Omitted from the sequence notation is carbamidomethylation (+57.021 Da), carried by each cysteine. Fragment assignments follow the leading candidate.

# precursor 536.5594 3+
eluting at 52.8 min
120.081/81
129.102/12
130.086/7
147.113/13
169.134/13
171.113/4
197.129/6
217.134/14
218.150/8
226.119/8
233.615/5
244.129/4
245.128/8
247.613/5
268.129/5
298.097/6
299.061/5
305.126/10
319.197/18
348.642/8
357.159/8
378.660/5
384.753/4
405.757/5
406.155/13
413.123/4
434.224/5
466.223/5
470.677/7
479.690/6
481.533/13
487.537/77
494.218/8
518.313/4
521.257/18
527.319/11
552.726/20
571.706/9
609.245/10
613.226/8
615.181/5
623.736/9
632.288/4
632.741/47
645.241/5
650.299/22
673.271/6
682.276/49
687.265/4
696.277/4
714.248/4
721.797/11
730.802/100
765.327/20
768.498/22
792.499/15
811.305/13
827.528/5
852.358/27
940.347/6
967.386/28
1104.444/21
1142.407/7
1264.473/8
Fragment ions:
- y1, 147.113
- y2, 218.150
- y3, 319.197
- y4, 434.224
- y5, 521.257
- y6, 650.299
- y7, 765.327
- y8, 852.358
- y9, 967.386
- y10, 1104.444
- y10²⁺, 552.726
- y11, 1264.473
- y11²⁺, 632.741
- y12²⁺, 682.276
- y13²⁺, 730.802
- y13³⁺, 487.537
- b2, 245.128
- b6²⁺, 378.660
- b8²⁺, 479.690
- b11²⁺, 645.241
- y1-H2O, 129.102
- y1-NH3, 130.086
- y6-H2O, 632.288
- y11-H2O²⁺, 623.736
- y12-H2O²⁺, 673.271
- y13-H2O²⁺, 721.797
- a2, 217.134
- int(PV-CO), 169.134
- int(PV), 197.129
- int(CH), 298.097
- int(PVC), 357.159
- int(CHD), 413.123
- int(PVCH), 494.218
- int(PVCHD), 609.245
- int(PVCHDS), 696.277
- Imm-F, 120.081
Call: FPVCHDSDESDTAK [near certain, 99%]
Mods: only the fixed ones | Calculated monoisotopic mass: 1606.6570 Da | Precursor mass error: -0.4 ppm | Matched intensity: 77% | Backbone bonds with an ion: 13 of 13 | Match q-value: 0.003 | Organism: Homo sapiens | Neutral mass: 1606.656 Da | Specificity: one end was not made by the enzyme

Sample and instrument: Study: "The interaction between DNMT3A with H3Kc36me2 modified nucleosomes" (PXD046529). Sample source (organism): Homo sapiens. Conditions of this sample: material: recombinant DNMT3A1 (1-427) in complex with H3Kc36me2 nucleosomes; treatment: EDC/sulfo-NHS cross-linking; extract: gel bands above DNMT3A1 1-427, tryptic digest. Cleavage enzyme: trypsin. MS used: Orbitrap Fusion Lumos.